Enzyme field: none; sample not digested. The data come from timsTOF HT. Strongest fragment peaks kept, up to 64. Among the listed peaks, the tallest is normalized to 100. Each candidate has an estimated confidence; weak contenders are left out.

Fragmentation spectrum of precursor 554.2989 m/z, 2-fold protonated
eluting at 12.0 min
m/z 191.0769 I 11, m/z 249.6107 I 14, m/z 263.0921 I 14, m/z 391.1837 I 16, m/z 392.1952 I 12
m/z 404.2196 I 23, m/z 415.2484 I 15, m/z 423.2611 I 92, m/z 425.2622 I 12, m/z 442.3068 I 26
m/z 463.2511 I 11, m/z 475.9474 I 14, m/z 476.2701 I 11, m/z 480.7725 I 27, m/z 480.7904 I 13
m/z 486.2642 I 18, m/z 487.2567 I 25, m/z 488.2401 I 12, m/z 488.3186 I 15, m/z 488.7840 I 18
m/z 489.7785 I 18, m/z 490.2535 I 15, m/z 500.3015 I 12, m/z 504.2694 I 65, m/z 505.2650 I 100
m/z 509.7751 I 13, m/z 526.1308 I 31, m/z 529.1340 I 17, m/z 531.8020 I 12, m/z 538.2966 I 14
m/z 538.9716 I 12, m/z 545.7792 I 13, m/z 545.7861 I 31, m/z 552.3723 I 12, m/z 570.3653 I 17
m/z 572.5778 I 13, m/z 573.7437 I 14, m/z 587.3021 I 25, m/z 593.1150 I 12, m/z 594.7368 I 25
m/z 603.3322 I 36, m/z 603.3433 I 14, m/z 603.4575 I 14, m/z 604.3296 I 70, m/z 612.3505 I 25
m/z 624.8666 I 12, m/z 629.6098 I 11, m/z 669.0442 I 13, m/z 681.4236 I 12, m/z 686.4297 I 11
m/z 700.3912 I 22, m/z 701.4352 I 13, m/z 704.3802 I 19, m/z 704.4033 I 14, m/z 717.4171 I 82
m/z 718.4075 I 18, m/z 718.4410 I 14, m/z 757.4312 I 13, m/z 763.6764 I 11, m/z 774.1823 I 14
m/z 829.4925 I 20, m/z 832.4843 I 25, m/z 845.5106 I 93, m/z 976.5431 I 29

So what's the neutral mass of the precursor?
1106.583 Da, the result of (m/z minus 1.00728) times 2.

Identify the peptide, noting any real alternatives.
{"MMKLVTKQE": 0.99}

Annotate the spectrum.
263.0921 b2; 391.1837 b3; 404.2196 y3; 423.2611 y7^2; 442.3068 internal KLVT; 480.7725 b8^2; 486.2642 b4-18; 487.2567 y4-18; 488.2401 y4-17; 488.7840 y8^2; 504.2694 b4; 505.2650 y4; 545.7861 p-17^2; 587.3021 y5-17; 603.3322 b5; 604.3296 y5; 700.3912 y6-17; 704.3802 b6; 717.4171 y6; 832.4843 b7; 845.5106 y7; 976.5431 y8

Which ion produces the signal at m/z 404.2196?
m/z 404.2196: y3, the last 3 residues (KQE), charge 1+.

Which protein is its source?
Retinoid-inducible serine carboxypeptidase (Scpep1, Q920A5), residues 444 to 452.

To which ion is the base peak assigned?
The ion y4 accounts for m/z 505.2650: the last 4 residues (TKQE), charge 1+.

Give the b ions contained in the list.
b2, b3, b4, b5, b6, b7 and b8.